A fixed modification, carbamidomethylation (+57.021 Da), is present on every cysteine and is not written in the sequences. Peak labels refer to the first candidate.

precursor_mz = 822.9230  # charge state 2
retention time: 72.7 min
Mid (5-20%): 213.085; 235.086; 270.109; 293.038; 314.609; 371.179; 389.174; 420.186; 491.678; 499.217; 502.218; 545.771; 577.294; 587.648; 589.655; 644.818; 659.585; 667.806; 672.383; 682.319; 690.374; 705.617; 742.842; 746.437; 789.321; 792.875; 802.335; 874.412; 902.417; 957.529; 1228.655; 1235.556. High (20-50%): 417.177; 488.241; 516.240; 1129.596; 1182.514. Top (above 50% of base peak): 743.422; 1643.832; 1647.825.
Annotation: y7 743.422, y11 1129.596, y12 +V 1228.655, b2 +DP 213.085, b3 +G 270.109, b4 +F 417.177, b5 +V 516.240, b9 902.417
Assignment: DPGFVGDTIPSAELVK
Probability: 90%
Mods: none
Explained intensity: 28%
Bond coverage: 5 of 15
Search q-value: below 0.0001
Taxon: Bos taurus
Precursor neutral mass: 1643.831 Da

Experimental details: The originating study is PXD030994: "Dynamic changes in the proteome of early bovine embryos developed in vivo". Sampled organism(s): Bos taurus. The study follows proteome changes across preimplantation development of bovine embryos produced in vivo in superovulated, inseminated donor cows. Pools of embryos at successive stages (8-12 cell, morula, compact morula, blastocyst in these runs) were compared by label-free spectral counting, with pairwise comparisons between consecutive stages. Conditions of this sample: strain: Holstein (donor dams); material: pooled embryos; setting: developed in vivo; time: blastocyst. The peptides come from proteins digested with trypsin. MS instrument: timsTOF Pro.